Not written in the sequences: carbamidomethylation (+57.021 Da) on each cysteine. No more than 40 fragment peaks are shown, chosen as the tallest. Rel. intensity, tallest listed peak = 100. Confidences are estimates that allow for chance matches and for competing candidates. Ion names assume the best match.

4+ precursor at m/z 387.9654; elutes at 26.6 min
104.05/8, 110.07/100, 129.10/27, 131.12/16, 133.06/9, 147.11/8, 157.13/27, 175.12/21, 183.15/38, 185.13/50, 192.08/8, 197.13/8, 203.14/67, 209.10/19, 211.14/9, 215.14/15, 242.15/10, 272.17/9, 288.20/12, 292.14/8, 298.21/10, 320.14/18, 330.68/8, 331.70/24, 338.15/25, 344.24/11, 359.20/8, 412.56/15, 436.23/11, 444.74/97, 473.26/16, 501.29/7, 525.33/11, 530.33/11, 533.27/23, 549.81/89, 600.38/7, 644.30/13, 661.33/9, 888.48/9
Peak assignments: 175.12: y1 +R | 272.17: y2 +P | 525.33: y4 +PR | 331.70: y5^2 +H | 888.48: y7 +PE | 444.74: y7^2 | 501.29: y8^2 +I | 549.81: y9^2 +P | 412.56: y10^3 +H | 436.23: y7-NH3^2 | 215.14: a2 | 183.15: int. PI-CO | 209.10: int. AH | 211.14: int. PI | 320.14: int. EAH-H2O | 338.15: int. EAH | 110.07: imm. H
Sequence: IEAHPIPEHPRPR
Certainty: high, 99%
Chemical formula: C69H109N23O18; Calculated monoisotopic mass: 1547.8321 Da; Precursor mass error: +0.3 ppm; Matched intensity: 58%; Cleavages seen: 8 of 12; Residues the ladder does not order: I1-A3, P7-E8, P10-R11

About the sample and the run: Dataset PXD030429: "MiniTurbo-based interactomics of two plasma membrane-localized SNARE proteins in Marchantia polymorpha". Sample species: Marchantia polymorpha. Enzymatic digestion was performed using trypsin. Spectra from Q Exactive, fragmentation method HCD.